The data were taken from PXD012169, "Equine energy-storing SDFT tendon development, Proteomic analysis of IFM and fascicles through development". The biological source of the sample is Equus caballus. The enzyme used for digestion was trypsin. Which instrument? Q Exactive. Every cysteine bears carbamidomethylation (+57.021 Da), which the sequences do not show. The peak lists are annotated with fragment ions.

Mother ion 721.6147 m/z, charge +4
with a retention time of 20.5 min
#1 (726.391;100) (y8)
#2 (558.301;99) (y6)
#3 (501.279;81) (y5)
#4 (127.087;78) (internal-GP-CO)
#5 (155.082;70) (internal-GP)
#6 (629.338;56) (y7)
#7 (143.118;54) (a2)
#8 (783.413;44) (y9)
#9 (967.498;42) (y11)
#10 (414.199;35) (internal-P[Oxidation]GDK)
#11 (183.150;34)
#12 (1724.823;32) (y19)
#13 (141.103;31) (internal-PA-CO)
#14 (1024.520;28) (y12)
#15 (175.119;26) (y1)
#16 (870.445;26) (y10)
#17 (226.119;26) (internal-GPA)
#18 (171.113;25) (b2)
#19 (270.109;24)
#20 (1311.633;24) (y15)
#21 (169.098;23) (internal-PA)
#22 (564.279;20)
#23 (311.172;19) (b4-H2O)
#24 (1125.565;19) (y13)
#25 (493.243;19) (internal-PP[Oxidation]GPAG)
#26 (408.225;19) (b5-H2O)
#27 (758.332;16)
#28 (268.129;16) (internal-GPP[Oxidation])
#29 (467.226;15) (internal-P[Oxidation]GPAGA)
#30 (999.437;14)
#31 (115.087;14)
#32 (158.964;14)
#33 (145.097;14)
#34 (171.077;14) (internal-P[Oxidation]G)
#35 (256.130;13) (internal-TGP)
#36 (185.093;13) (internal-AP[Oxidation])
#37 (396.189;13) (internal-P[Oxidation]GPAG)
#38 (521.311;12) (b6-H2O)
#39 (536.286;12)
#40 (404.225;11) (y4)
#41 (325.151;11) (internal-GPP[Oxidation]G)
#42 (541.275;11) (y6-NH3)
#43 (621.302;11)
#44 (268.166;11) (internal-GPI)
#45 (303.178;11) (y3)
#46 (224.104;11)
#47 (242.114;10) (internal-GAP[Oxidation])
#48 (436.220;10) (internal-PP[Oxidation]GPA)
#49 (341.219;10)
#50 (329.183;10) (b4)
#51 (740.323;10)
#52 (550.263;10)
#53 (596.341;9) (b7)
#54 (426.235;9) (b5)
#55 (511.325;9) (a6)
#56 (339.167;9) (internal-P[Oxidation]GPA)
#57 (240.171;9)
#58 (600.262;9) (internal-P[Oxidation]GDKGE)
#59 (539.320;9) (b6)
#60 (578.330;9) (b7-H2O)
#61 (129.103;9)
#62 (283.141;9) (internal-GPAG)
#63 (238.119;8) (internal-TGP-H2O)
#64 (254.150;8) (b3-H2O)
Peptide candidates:
- GLTGPIGPP[Oxidation]GPAGAP[Oxidation]GDKGETGPSGPAGPTGAR (uncertain)